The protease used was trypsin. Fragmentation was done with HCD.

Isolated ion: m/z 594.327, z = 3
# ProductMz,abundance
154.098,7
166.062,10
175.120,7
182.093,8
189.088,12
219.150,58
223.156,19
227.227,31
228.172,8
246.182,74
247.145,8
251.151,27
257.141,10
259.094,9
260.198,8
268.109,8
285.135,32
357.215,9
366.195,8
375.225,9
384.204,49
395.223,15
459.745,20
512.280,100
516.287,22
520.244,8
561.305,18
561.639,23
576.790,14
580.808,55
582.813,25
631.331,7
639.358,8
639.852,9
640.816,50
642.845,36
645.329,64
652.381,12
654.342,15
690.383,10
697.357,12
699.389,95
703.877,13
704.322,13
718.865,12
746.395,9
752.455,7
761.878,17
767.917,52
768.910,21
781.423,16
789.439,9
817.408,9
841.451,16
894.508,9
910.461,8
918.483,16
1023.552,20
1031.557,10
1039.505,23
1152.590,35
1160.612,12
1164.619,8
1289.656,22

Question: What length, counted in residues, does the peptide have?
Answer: 15 residues long.

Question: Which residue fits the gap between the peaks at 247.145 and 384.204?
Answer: The spacing of 137.059 matches histidine (H), whose residue mass is 137.059.

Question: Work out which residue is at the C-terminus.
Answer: Lysine, written K.

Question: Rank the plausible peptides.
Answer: VFHLVRPADELEEVK
ID confidence: 0.99

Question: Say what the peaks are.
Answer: 512.28 = y13^3+, 699.39 = y12^2+, 246.18 = y2, 219.15 = a2, 767.92 = y13^2+, 384.20 = b3, 642.85 = y11^2+, 582.81 = b10^2+, 561.64 = y14^3+ isotope, 561.31 = y14^3+, 841.45 = y14^2+, 703.88 = b12^2+, 690.38 = y12-18^2+, 357.22 = y3-18, 375.23 = y3, 746.40 = y6, 366.20 = b3-18, 247.15 = b2, 228.17 = y2-18, 639.36 = b11^2+, 1164.62 = b10, 752.46 = b6